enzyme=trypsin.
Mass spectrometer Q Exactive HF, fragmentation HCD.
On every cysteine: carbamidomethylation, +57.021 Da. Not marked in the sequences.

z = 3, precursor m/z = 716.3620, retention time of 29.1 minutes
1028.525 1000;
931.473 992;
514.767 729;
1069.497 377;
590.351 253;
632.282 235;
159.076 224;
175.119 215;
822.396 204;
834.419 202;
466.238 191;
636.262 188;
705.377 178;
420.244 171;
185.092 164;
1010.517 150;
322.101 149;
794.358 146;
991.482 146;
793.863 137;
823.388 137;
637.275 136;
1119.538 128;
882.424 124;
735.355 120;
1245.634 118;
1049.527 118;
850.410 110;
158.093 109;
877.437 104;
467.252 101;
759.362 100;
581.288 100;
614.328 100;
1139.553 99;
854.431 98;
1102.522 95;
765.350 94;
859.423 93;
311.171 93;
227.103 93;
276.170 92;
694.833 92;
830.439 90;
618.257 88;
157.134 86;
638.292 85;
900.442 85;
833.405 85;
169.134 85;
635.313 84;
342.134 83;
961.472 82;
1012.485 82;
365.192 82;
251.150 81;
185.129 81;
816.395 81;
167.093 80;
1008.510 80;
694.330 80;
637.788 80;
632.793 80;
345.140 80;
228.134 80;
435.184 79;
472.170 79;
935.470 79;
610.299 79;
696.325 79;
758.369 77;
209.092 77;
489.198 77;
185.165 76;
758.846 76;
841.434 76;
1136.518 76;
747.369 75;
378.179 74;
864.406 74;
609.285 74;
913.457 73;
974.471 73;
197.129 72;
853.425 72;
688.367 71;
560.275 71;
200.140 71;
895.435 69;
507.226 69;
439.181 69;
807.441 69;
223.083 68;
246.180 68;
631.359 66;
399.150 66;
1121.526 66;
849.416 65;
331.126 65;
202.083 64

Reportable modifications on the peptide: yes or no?
The answer is no.

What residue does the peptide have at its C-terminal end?
Lysine, i.e. K.

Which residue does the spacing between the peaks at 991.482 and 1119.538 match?
The observed gap, 128.056, agrees with the residue mass of glutamine (Q), 128.059.

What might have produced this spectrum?
TGSNEFKLNQPPEDGISSVK
Est. probability: 0.99

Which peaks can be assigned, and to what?
159.076 = b2, 200.140 = int LN-CO, 202.083 = int SN, 209.092 = int PE-H2O, 227.103 = int PE, 228.134 = int LN, 246.180 = y2, 276.170 = int FK, 331.126 = int SNE, 399.150 = int PEDG, 420.244 = y4, 439.181 = int PPED, 466.238 = y9 2+, 472.170 = b5-NH3, 489.198 = b5, 514.767 = y10 2+, 560.275 = b10 2+, 590.351 = y6, 609.285 = int PPEDGI, 618.257 = b6-H2O, 636.262 = b6, 705.377 = y7, 834.419 = y8, 859.423 = b8-H2O, 864.406 = b16 2+, 877.437 = b8, 913.457 = y9-H2O, 931.473 = y9, 991.482 = b9, 1010.517 = y10-H2O, 1028.525 = y10, 1102.522 = b10-NH3, 1119.538 = b10, 1139.553 = y11-NH3